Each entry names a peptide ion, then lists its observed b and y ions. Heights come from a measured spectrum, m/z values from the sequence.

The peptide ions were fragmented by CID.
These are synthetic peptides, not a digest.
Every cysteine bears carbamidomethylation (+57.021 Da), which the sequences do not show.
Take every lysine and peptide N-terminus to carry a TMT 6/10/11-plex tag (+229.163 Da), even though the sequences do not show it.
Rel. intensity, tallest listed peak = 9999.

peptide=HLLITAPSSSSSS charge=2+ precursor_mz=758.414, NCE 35
peak 367.15 300 y4
peak 439.79 300 b6 2+
peak 454.18 200 y5
peak 480.31 700 b2
peak 488.31 200 b7 2+
peak 531.83 600 b8 2+
peak 541.21 100 y6
peak 575.35 400 b9 2+
peak 593.40 1999 b3
peak 618.86 600 b10 2+
peak 638.26 8900 y7
peak 662.38 600 b11 2+
peak 705.89 7997 b12 2+
peak 706.48 5400 b4
peak 709.30 2300 y8
peak 807.53 2700 b5
peak 810.35 1300 y9
peak 878.57 9999 b6
peak 923.43 800 y10
peak 975.62 100 b7
peak 1036.52 200 y11
peak 1062.65 700 b8
peak 1149.60 400 y12
peak 1236.71 200 b10

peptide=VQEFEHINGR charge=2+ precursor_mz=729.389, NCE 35
peak 329.24 1892 b1
peak 346.18 540 y3
peak 457.30 5136 b2
peak 459.27 1081 y4
peak 500.26 4055 b6 2+
peak 501.24 810 y8 2+
peak 556.80 9999 b7 2+
peak 565.27 270 y9 2+
peak 586.34 2973 b3
peak 596.33 6757 y5
peak 613.82 810 b8 2+
peak 642.33 1892 b9 2+
peak 733.41 810 b4
peak 862.45 6484 b5
peak 872.44 3784 y7
peak 999.51 2162 b6
peak 1001.48 1351 y8
peak 1112.59 2973 b7
peak 1129.54 3513 y9
peak 1226.64 270 b8
peak 1283.66 810 b9

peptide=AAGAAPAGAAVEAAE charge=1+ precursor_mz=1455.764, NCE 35
peak 429.27 1200 b3
peak 500.30 3401 b4
peak 571.34 6801 b5
peak 668.39 500 b6
peak 739.43 2099 b7
peak 796.45 1899 b8
peak 867.49 5497 b9
peak 885.43 3100 y10
peak 938.53 6601 b10
peak 956.47 500 y11
peak 1037.59 6801 b11
peak 1084.53 200 y13
peak 1155.56 300 y14
peak 1166.64 9999 b12
peak 1237.67 8398 b13
peak 1308.71 8197 b14